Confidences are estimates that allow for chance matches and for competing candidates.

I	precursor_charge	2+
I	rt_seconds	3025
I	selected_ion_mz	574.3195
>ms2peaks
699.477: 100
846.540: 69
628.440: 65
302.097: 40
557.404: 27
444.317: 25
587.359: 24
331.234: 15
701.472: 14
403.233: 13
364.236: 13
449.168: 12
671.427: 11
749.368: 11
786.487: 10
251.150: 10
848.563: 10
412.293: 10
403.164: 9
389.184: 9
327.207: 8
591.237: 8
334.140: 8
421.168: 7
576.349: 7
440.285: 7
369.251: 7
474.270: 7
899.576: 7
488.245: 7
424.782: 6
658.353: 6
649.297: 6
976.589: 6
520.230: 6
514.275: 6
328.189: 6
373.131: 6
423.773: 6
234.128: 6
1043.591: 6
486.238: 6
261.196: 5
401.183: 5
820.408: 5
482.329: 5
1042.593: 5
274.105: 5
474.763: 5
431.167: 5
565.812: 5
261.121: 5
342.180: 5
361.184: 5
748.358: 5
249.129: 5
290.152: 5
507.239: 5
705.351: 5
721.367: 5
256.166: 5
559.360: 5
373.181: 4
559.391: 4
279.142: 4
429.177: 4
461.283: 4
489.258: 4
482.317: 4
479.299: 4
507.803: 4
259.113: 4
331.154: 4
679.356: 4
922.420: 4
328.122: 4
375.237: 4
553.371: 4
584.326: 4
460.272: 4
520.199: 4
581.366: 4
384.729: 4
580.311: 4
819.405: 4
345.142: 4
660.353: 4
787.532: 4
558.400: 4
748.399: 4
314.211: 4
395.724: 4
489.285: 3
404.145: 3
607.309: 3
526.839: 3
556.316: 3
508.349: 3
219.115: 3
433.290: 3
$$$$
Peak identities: 331.234 is y3 +ALK; 444.317 is y4 +I; 557.404 is y5 +I; 628.440 is y6 +A; 699.477 is y7 +A; 846.540 is y8 +F; 423.773 is y8^2; 302.097 is b3 +DGE; 449.168 is b4 +F; 520.199 is b5 +A; 591.237 is b6 +A; 314.211 is y3-17; 479.299 is y9-18^2; 507.803 is y10-18^2; 274.105 is a3; 421.168 is a4; 565.812 is prec-17^2; 219.115 is int. FA; 256.166 is int. AAI; 290.152 is int. FAA; 334.140 is int. GEF; 369.251 is int. AAII; 403.233 is int. FAAI
Top candidate: DGEFAAIIALK
Est. probability: 0.99
Alternatives: none found
Elemental formula: C53H86N12O16
Mass error: -3.5 ppm
Explained intensity: 50%
Bond coverage: 6 of 10
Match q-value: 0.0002
Protein: Elongation factor Ts (tsf, A0A5C6K7X8)
Location: 66-76
Organism: Phocaeicola dorei
Measured neutral mass: 1146.624 Da
Residues the ladder does not order: D1-E3, A9-K11

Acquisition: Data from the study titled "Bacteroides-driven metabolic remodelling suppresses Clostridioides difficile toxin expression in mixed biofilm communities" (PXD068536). organism=Phocaeicola dorei CL02T00C15. The study asks how Bacteroides species change Clostridioides difficile toxin expression in mixed biofilms. Proteomics compares Phocaeicola (Bacteroides) dorei biofilms grown alone with biofilms co-cultured with C. difficile, three biological replicates each. Experimental condition: strain: CL02T00C15; medium: SAB+ broth. Digested with trypsin. The instrument in this experiment was timsTOF Pro.